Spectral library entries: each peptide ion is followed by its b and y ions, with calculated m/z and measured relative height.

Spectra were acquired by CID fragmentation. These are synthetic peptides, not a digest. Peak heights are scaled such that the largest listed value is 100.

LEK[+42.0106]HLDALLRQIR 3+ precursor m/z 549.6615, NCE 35
(175.119,2)[y1] (243.134,6)[b2] (343.227,1)[y5++] (389.708,2)[b6++] (413.239,14)[b3]
(416.262,2)[y3] (435.288,67)[y7++] (492.801,16)[y8++] (538.311,24)[b9++] (616.362,1)[b10++]
(617.873,100)[y10++] (663.382,5)[b5] (680.391,5)[b11++] (702.925,93)[y11++] (736.933,4)[b12++]
(767.447,21)[y12++] (778.409,19)[b6] (869.568,2)[y7]

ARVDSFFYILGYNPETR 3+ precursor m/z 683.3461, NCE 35
(276.167,2)[y2] (390.188,2)[y6++] (405.209,2)[y3] (412.208,1)[b7++] (418.698,2)[y7++]
(442.241,2)[b4] (475.241,10)[y8++] (493.740,21)[b8++] (502.262,28)[y4] (529.273,1)[b5]
(531.783,5)[y9++] (550.282,79)[b9++] (606.824,45)[b10++] (613.314,4)[y10++] (616.305,23)[y5]
(635.335,48)[b11++] (716.867,23)[b12++] (760.383,3)[y12++] (773.888,31)[b13++] (779.368,40)[y6]
(803.899,2)[y13++] (822.414,2)[b14++] (823.410,4)[b7] (836.390,100)[y7] (886.936,5)[b15++]
(910.946,4)[y15++] (937.460,5)[b16++] (949.474,14)[y8] (986.473,16)[b8] (1062.558,1)[y9]
(1099.557,23)[b9] (1212.641,1)[b10] (1269.663,1)[b11]

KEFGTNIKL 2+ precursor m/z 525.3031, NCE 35
(244.166,4)[y4++] (258.145,5)[b2] (260.197,9)[y2] (294.689,4)[y5++] (395.708,4)[b7++]
(396.734,5)[y7++] (405.213,5)[b3] (459.756,100)[b8++] (461.256,4)[y8++] (487.324,5)[y4]
(563.282,4)[b5] (588.372,4)[y5] (645.393,7)[y6] (677.325,5)[b6] (790.409,42)[b7]
(792.461,18)[y7] (918.504,7)[b8] (921.504,23)[y8]

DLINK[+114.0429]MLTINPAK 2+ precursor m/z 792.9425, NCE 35
(229.118,3)[b2] (315.203,41)[y3] (342.202,5)[b3] (429.246,61)[y4] (456.245,5)[b4]
(471.758,2)[b7++] (542.330,26)[y5] (565.324,13)[y9++] (622.345,62)[y10++] (635.845,30)[b10++]
(643.377,100)[y6] (678.887,57)[y11++] (684.371,2)[b11++] (698.383,23)[b5] (719.890,2)[b12++]
(735.429,11)[y12++] (756.461,63)[y7] (829.424,12)[b6] (887.502,92)[y8] (942.508,33)[b7]
(1043.555,11)[b8] (1129.640,29)[y9] (1156.639,37)[b9] (1243.683,39)[y10] (1270.682,27)[b10]
(1356.767,3)[y11] (1367.735,1)[b11] (1438.772,7)[b12]

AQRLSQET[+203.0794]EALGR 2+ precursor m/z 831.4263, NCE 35
(345.224,3)[y3] (356.204,13)[b3] (407.214,1)[b7++] (416.262,49)[y4] (469.288,4)[b4]
(545.304,5)[y5] (556.320,4)[b5] (653.828,1)[y10++] (684.379,8)[b6] (731.878,19)[y11++]
(795.908,5)[y12++] (813.421,100)[b7] (849.431,41)[y6] (978.474,6)[y7] (1106.532,5)[y8]
(1117.548,3)[b8] (1193.564,14)[y9] (1246.591,44)[b9] (1306.649,28)[y10] (1317.628,4)[b10]
(1430.712,4)[b11] (1487.734,18)[b12]

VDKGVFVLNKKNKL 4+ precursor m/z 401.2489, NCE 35
(250.147,1)[b5++] (319.547,5)[y8+++] (323.682,3)[b6++] (368.569,27)[y9+++] (372.740,6)[y6++]
(373.216,2)[b7++] (420.599,2)[y11+++] (429.282,23)[y7++] (429.758,10)[b8++] (463.298,10)[y12+++]
(478.816,38)[y8++] (486.779,2)[b9++] (490.965,6)[b13+++] (499.287,7)[b5] (502.335,100)[y4]
(552.350,22)[y9++] (630.430,8)[y5] (646.356,5)[b6]

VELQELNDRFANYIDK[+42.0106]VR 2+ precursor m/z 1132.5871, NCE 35
(444.293,52)[y3] (470.261,2)[b4] (549.283,2)[b9++] (559.320,5)[y4] (584.311,2)[y9++]
(599.304,1)[b5] (658.336,2)[b11++] (662.362,54)[y10++] (672.404,3)[y5] (712.388,2)[b6]
(715.357,2)[b12++] (719.875,4)[y11++] (796.889,1)[b13++] (826.430,2)[b7] (833.439,20)[y13++]
(835.467,8)[y6] (853.431,1)[b14++] (897.960,4)[y14++] (910.944,31)[b15++] (941.457,4)[b8]
(949.510,8)[y7] (961.990,2)[y15++] (995.997,2)[b16++] (1018.532,100)[y16++] (1020.547,13)[y8]
(1045.531,2)[b17++] (1083.053,5)[y17++] (1097.559,9)[b9] (1167.616,16)[y9] (1244.627,4)[b10]
(1315.664,5)[b11] (1323.717,13)[y10] (1429.707,5)[b12] (1592.770,6)[b13] (1705.854,5)[b14]
(1820.881,51)[b15] (1990.987,2)[b16]

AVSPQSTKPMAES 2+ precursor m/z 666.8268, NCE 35
(258.145,4)[b3] (306.130,3)[y3] (437.170,2)[y4] (448.745,1)[b9++] (483.256,4)[b5]
(489.732,1)[y9++] (534.223,21)[y5] (538.258,100)[y10++] (549.784,4)[b11++] (570.288,7)[b6]
(581.774,84)[y11++] (614.306,16)[b12++] (631.308,3)[y12++] (671.336,2)[b7] (763.365,8)[y7]
(799.431,15)[b8] (850.398,7)[y8] (896.484,2)[b9] (978.456,1)[y9] (1027.524,6)[b10]
(1075.509,5)[y10] (1098.561,8)[b11] (1162.541,5)[y11]

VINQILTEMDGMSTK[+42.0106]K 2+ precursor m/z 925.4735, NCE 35
(317.218,8)[y2] (327.203,2)[b3] (418.266,8)[y3] (455.261,16)[b4] (470.217,5)[y8++]
(505.298,50)[y4] (534.739,9)[y9++] (568.345,26)[b5] (585.263,2)[y10++] (636.339,11)[y5]
(641.805,4)[y11++] (681.429,20)[b6] (693.360,38)[y6] (698.347,3)[y12++] (762.376,5)[y13++]
(782.477,17)[b7] (808.387,35)[y7] (819.397,26)[y14++] (852.421,9)[b15++] (875.939,13)[y15++]
(911.520,26)[b8] (939.427,54)[y8] (1042.560,11)[b9] (1068.470,40)[y9] (1157.587,16)[b10]
(1169.518,85)[y10] (1214.609,14)[b11] (1282.602,100)[y11] (1345.649,34)[b12] (1395.686,14)[y12]
(1432.681,13)[b13] (1523.744,3)[y13] (1533.729,5)[b14] (1637.787,5)[y14] (1703.834,7)[b15]

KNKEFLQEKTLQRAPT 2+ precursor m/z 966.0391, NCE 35
(371.240,3)[b3] (444.257,9)[y4] (500.283,3)[b4] (572.315,12)[y5] (573.319,3)[b9++]
(642.867,1)[y11++] (647.351,4)[b5] (685.399,18)[y6] (716.401,3)[y12++] (744.414,3)[b12++]
(760.435,15)[b6] (780.923,4)[y13++] (786.447,36)[y7] (822.465,33)[b13++] (844.970,42)[y14++]
(857.984,100)[b14++] (888.494,13)[b7] (901.992,65)[y15++] (906.510,18)[b15++] (914.542,36)[y8]
(1017.536,18)[b8] (1043.584,24)[y9] (1145.631,19)[b9] (1171.643,23)[y10] (1246.679,5)[b10]
(1284.727,19)[y11] (1359.763,12)[b11] (1431.795,24)[y12] (1487.822,9)[b12] (1560.838,10)[y13]
(1688.933,2)[y14] (1714.960,2)[b14]

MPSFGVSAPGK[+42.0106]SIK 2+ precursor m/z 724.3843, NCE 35
(229.101,2)[b2] (316.133,5)[b3] (347.229,5)[y3] (463.201,5)[b4] (517.334,1)[y4]
(520.222,3)[b5] (574.356,2)[y5] (610.338,2)[y12++] (619.291,21)[b6] (658.864,35)[y13++]
(671.409,72)[y6] (706.323,8)[b7] (742.446,27)[y7] (777.360,15)[b8] (829.478,100)[y8]
(928.546,19)[y9] (985.568,54)[y10] (1101.540,5)[b11] (1132.636,16)[y11] (1188.572,1)[b12]
(1219.668,16)[y12] (1301.656,3)[b13] (1316.721,3)[y13]

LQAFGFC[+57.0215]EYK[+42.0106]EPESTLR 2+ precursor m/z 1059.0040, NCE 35
(313.187,1)[b3] (389.251,3)[y3] (460.255,2)[b4] (476.283,8)[y4] (517.277,1)[b5]
(605.325,2)[y5] (647.320,1)[y10++] (664.345,4)[b6] (702.378,100)[y6] (824.376,2)[b7]
(831.421,49)[y7] (902.914,19)[y14++] (938.433,30)[y15++] (953.419,6)[b8] (1001.526,28)[y8]
(1002.462,8)[y16++] (1116.482,7)[b9] (1164.589,21)[y9] (1286.587,21)[b10] (1293.632,13)[y10]
(1415.630,47)[b11] (1453.663,28)[y11] (1600.731,8)[y12] (1641.725,4)[b13] (1657.753,23)[y13]
(1728.757,3)[b14] (1804.821,7)[y14] (1829.805,1)[b15] (1875.858,4)[y15] (1942.889,2)[b16]

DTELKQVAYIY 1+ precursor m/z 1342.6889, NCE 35
(459.209,3)[b4] (587.304,4)[b5] (715.362,12)[b6] (756.393,2)[y6] (814.430,20)[b7]
(884.488,3)[y7] (885.468,17)[b8] (997.572,4)[y8] (1048.531,33)[b9] (1126.614,3)[y9]
(1161.615,100)[b10] (1227.662,6)[y10]

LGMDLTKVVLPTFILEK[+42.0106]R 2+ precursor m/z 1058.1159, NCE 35
(345.224,4)[y2] (417.180,3)[b4] (474.267,3)[y3] (479.276,1)[b9++] (530.264,4)[b5]
(584.344,2)[b11++] (587.351,4)[y4] (629.382,3)[y10++] (631.312,6)[b6] (700.435,2)[y5]
(742.964,2)[y12++] (759.407,13)[b7] (793.487,4)[y13++] (847.504,4)[y6] (850.029,5)[y14++]
(858.475,29)[b8] (886.007,1)[b16++] (907.543,2)[y15++] (948.551,1)[y7] (957.544,34)[b9]
(971.060,3)[b17++] (973.063,6)[y16++] (1001.574,3)[y17++] (1045.604,100)[y8] (1070.628,28)[b10]
(1158.688,54)[y9] (1167.681,2)[b11] (1257.757,70)[y10] (1268.728,2)[b12] (1356.825,52)[y11]
(1415.797,1)[b13] (1484.920,15)[y12] (1528.881,3)[b14] (1585.968,7)[y13] (1699.052,4)[y14]
(1771.007,2)[b16] (1941.113,3)[b17]